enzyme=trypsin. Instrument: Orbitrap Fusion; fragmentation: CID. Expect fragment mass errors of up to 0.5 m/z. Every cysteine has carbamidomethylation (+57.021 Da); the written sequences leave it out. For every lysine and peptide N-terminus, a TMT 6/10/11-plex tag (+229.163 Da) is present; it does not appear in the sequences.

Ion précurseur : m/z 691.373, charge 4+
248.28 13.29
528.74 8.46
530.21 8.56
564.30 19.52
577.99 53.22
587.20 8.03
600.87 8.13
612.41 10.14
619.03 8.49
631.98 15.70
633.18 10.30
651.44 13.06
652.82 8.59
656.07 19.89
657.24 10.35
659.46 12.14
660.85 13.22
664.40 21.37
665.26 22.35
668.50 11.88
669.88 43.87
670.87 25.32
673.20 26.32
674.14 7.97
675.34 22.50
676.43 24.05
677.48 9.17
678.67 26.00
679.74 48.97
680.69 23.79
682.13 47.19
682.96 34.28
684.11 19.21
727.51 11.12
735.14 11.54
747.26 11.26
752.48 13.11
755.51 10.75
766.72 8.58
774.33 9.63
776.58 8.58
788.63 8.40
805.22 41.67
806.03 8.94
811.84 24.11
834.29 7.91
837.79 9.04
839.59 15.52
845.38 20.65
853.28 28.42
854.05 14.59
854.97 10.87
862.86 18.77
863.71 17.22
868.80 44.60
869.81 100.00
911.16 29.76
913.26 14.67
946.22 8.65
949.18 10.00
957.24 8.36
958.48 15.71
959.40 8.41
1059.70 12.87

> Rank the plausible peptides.
MQRPSLPDLSRPNTTSSTGMK
Certainty: 0.99

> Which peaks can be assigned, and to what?
564.30 [y3], 665.26 [y4], 752.48 [y5], 839.59 [y6], 805.22 [y13^2], 911.16 [y15^2], 1059.70 [y18^2], 577.99 [b8^2]

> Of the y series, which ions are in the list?
y3, y4, y5, y6, y13, y15 and y18.